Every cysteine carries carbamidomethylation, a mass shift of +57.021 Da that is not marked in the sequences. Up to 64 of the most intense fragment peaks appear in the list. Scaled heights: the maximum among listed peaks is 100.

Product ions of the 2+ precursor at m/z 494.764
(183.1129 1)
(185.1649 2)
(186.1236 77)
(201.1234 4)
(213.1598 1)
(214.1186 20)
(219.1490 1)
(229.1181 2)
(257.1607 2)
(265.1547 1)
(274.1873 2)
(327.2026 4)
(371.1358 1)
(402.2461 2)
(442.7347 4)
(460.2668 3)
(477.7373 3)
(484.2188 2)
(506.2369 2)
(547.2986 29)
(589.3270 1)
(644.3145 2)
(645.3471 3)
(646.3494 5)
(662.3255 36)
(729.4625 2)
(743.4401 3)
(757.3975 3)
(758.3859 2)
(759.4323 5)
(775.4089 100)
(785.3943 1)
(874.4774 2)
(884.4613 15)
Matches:
* NVLDSWVR (confident)
Mods: none | Elemental formula: C44H69N13O13 | Explained intensity: 85% | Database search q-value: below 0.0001 | Protein match: ATP synthase subunit 4 (CTHT_0003360, G0RZL3) | Location: 188-195 | Order not shown by the fragments: V7-R8
Explained peaks: 775.4089 (y6), 186.1236 (a2), 662.3255 (y5), 547.2986 (y4), 214.1186 (b2), 327.2026 (b3), 201.1234 (LD-CO internal), 757.3975 (y6-H2O), 460.2668 (y3), 874.4774 (y7), 229.1181 (LD internal), 185.1649 (VL-CO internal), 274.1873 (y2), 257.1607 (y2-NH3), 644.3145 (y5-H2O), 758.3859 (y6-NH3), 213.1598 (VL internal)

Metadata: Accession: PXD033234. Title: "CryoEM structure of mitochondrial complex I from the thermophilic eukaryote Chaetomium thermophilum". The sample originates from Thermochaetoides thermophila. The sample: material: purified mitochondrial complex I. The proteins were cleaved with trypsin. The peptide ions were fragmented by HCD; the mass spectrometer was Orbitrap Fusion Lumos.